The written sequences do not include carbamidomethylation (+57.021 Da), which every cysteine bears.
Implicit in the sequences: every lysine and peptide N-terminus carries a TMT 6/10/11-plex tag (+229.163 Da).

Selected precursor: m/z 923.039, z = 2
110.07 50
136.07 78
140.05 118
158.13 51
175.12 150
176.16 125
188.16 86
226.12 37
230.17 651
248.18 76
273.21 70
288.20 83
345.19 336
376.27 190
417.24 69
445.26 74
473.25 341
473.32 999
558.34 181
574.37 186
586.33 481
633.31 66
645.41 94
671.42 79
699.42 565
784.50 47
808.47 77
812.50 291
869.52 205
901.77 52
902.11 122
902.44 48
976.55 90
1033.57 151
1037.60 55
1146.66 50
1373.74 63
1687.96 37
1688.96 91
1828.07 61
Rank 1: DQLLLGPAYATPK
Estimated confidence: 0.99
Mods: only the fixed ones
Molecular formula: C80[13C]8H143N17[15N]2O23
Monoisotopic mass: 1844.0813 Da
Explained intensity: 79%
Backbone bonds with an ion: 11 of 12
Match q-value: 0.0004
Taxon: Nematostella vectensis
Order taken from the database: P7-A8
Matched peaks:
  376.27 y1
  473.32 y2
  574.37 y3
  645.41 y4
  808.47 y5
  976.55 y7
  1033.57 y8
  1146.66 y9
  345.19 b1
  473.25 b2
  586.33 b3
  699.42 b4
  812.50 b5
  869.52 b6
  1037.60 b8
  445.26 a2
  558.34 a3
  671.42 a4
  784.50 a5
  226.12 GPA internal
  136.07 immonium Y
  230.17 tag ion

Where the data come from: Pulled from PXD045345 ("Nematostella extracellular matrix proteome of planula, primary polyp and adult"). The material is from Nematostella vectensis. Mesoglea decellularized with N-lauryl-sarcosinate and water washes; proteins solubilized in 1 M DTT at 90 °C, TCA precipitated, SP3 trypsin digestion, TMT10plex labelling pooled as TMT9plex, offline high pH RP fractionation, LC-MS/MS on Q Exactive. Experimental condition: material: decellularized mesoglea (extracellular matrix). The proteins were cleaved with trypsin. Mass spectrometer: Q Exactive.